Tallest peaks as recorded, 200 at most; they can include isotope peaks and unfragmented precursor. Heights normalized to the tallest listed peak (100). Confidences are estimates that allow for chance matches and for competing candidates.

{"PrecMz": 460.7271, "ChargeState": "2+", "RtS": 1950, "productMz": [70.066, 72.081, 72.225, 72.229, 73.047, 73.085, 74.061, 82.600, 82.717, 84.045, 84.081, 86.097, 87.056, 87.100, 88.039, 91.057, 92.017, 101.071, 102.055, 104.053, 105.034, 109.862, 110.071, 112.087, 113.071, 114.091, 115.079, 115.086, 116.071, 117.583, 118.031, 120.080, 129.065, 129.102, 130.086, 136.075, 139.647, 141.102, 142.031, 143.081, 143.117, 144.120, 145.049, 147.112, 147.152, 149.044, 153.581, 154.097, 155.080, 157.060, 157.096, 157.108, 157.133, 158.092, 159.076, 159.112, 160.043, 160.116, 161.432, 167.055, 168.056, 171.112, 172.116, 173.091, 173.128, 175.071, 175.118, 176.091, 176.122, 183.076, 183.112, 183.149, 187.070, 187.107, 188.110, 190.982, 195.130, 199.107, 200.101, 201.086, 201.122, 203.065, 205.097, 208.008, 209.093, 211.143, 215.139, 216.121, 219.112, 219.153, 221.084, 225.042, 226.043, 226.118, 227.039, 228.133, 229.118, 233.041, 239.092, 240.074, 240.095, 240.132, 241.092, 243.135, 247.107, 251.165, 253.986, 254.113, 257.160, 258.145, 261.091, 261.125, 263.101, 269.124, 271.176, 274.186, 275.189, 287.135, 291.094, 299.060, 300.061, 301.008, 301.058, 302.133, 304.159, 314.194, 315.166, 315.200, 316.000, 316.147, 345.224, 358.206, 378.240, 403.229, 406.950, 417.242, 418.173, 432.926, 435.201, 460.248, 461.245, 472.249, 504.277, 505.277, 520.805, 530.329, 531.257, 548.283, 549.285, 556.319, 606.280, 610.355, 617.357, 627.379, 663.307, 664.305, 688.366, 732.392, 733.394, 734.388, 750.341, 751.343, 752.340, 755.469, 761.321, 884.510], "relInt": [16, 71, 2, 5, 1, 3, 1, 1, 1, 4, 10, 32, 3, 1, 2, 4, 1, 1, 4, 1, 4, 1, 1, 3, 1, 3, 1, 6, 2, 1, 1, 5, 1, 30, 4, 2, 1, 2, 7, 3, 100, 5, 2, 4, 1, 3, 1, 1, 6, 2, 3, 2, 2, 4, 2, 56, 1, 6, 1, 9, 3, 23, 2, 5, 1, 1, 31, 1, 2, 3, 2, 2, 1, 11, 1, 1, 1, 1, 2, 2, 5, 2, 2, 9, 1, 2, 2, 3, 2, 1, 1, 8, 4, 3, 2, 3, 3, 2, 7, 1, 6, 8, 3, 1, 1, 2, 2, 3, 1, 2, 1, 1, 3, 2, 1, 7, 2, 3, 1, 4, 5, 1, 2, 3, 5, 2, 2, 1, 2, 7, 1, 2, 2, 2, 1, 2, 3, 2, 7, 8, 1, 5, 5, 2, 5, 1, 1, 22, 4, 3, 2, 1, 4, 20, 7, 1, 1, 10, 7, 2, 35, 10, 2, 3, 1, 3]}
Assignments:
  175.118 y_1
  304.159 y_2
  435.201 y_3
  548.283 y_4
  663.307 y_5
  750.341 y_6
  171.112 b_2
  258.145 b_3
  157.108 y_1-H2O
  158.092 y_1-NH3
  287.135 y_2-NH3
  418.173 y_3-NH3
  531.257 y_4-NH3
  240.132 b_3-H2O
  143.117 a_2
  159.112 int(VS-CO)
  175.071 int(SD-CO)
  187.107 int(VS)
  201.122 int(DL-CO)
  203.065 int(SD)
  229.118 int(DL)
  261.091 int(ME)
  302.133 int(VSD)
  316.147 int(SDL)
  72.081 Imm-V
  84.045 Imm-E-H2O
  86.097 Imm-L/I
  88.039 Imm-D
  102.055 Imm-E
  104.053 Imm-M
  112.087 Imm-R-NH3
  87.100 Imm-L/I+i
  144.120 a_2+i
  160.116 int(VS-CO)+i
  172.116 b_2+i
  176.122 y_1+i
  188.110 int(VS)+i
  549.285 y_4+i
  664.305 y_5+i
  751.343 y_6+i
  752.340 y_6+2i
Ranked matches:
1) AVSDLMER [0.99]
Modified residues: none; Error: -4.0 ppm; Explained intensity: 56%; Organism: Nitrospira moscoviensis; Observed mass: 919.440 Da; Order not fixed by the main ion series: A1-V2
Likely interfering peptide: EAAAGVEKPLLER (3+, m/z 461.59): b_2 201.086, y_3 417.242, y_4 530.329, y_5 627.379, y_6 755.469, y_7 884.510

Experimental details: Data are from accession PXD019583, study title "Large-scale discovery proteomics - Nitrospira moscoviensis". Species: Nitrospira moscoviensis. Enzyme: trypsin. Measured on Q Exactive.